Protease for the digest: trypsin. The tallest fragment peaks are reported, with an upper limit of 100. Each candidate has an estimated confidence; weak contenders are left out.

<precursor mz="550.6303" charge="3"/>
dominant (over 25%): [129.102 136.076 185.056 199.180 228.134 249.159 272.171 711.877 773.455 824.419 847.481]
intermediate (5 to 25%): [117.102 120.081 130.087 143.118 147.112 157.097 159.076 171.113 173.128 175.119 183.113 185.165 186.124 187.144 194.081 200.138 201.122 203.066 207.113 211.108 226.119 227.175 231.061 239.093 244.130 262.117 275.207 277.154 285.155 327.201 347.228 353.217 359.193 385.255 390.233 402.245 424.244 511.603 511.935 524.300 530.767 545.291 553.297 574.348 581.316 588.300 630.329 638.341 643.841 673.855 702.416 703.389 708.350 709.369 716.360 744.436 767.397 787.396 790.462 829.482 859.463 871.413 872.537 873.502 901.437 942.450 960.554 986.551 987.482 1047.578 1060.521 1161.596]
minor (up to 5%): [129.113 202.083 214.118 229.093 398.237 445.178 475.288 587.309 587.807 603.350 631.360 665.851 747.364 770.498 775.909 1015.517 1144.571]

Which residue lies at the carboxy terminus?
R (arginine).

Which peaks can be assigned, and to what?
175.12 is y1, 402.25 is y4, 790.46 is y7, 847.48 is y8, 424.24 is y8++, 960.55 is y9, 1047.58 is y10, 524.30 is y10++, 581.32 is y11++, 638.34 is y12++, 711.88 is y13++, 775.91 is y14++, 228.13 is b2, 767.40 is y14-NH3++, 211.11 is b2-NH3, 200.14 is a2, 120.08 is immonium F, 129.11 is immonium R, 136.08 is immonium Y

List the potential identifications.
VQFNNSIGPYKGGLR 99%

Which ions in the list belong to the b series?
b2.

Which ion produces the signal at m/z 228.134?
For m/z 228.134, the assignment is b2: the first 2 residues (VQ), charge 1+.